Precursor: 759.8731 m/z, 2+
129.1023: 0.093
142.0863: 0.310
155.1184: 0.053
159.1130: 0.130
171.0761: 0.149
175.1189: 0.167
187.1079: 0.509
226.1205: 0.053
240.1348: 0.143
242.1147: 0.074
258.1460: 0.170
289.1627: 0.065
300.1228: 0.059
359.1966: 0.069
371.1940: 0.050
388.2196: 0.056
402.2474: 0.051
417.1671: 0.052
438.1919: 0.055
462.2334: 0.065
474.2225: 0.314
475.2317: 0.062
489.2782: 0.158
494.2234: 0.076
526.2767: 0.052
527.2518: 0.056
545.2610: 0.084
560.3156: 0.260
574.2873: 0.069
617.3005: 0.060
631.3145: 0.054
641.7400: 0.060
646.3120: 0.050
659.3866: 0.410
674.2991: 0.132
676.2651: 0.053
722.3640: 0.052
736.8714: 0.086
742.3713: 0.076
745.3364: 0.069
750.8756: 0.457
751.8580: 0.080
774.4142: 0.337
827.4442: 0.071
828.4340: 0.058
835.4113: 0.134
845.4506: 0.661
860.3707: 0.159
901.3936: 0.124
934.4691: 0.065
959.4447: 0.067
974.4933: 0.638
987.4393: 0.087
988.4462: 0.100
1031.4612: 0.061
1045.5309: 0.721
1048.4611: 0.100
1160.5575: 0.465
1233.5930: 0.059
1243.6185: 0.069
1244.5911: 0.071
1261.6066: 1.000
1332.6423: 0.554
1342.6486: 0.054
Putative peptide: K[Carboxymethyl]ATDAEADVASLNR, probability 0.75
Precursor neutral mass: 1517.732 Da
Labelled peaks: 159.1130 [a1], 175.1189 [y1], 240.1348 [b2-H2O], 258.1460 [b2], 289.1627 [y2], 359.1966 [b3], 402.2474 [y3], 474.2225 [b4], 489.2782 [y4], 527.2518 [b5-H2O], 545.2610 [b5], 560.3156 [y5], 631.3145 [y12++], 659.3866 [y6], 674.2991 [b6], 745.3364 [b7], 750.8756 [precursor-H2O++], 774.4142 [y7], 827.4442 [y8-H2O], 828.4340 [y8-NH3], 845.4506 [y8], 860.3707 [b8], 959.4447 [b9], 974.4933 [y9], 1045.5309 [y10], 1160.5575 [y11], 1244.5911 [y12-NH3], 1261.6066 [y12], 1332.6423 [y13]

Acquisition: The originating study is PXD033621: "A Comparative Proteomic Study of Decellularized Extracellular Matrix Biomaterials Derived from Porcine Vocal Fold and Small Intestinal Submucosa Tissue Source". Species sampled: Sus scrofa. Sample details: material: vocal fold; treatment: decellularized. Enzyme: trypsin. Data were collected on Orbitrap Fusion.